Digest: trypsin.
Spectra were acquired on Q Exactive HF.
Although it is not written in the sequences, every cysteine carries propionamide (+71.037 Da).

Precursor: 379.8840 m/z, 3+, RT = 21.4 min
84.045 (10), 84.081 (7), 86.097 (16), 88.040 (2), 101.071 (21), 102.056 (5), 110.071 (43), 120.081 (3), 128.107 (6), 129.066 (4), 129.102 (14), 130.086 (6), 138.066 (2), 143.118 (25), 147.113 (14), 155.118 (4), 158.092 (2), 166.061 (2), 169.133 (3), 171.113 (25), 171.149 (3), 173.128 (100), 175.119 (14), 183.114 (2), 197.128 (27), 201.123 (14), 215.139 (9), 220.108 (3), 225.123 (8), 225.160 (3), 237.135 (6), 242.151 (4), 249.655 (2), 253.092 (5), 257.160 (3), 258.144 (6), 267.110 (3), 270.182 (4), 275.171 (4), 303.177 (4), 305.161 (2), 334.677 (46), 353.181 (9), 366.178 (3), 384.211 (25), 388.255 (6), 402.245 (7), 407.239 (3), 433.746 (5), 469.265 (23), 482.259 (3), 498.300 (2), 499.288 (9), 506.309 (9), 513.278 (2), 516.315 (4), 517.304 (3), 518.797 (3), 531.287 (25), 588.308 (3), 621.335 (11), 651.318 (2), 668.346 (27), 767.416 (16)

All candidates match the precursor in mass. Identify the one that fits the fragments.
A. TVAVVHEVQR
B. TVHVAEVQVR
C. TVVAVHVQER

Answer: A
Count the b and y ions that match: 12 for A, 6 for B and 10 for C.

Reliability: very strong
What each peak is:
173.13,a2
334.68,y5++
110.07,immonium H
668.35,y5
531.29,y4
143.12,int. VA-CO
384.21,y6++
171.11,int. VA
469.27,y8++
101.07,immonium Q
767.42,y6
201.12,b2
175.12,y1
84.05,immonium E-H2O
402.25,y3
237.14,int. VH
433.75,y7++
102.06,immonium E
270.18,int. VAV
303.18,y2
407.24,int. AVVH
366.18,int. VHE
518.80,y9++
267.11,int. HE
513.28,y4-H2O
183.11,b2-H2O
158.09,y1-NH3
651.32,y5-NH3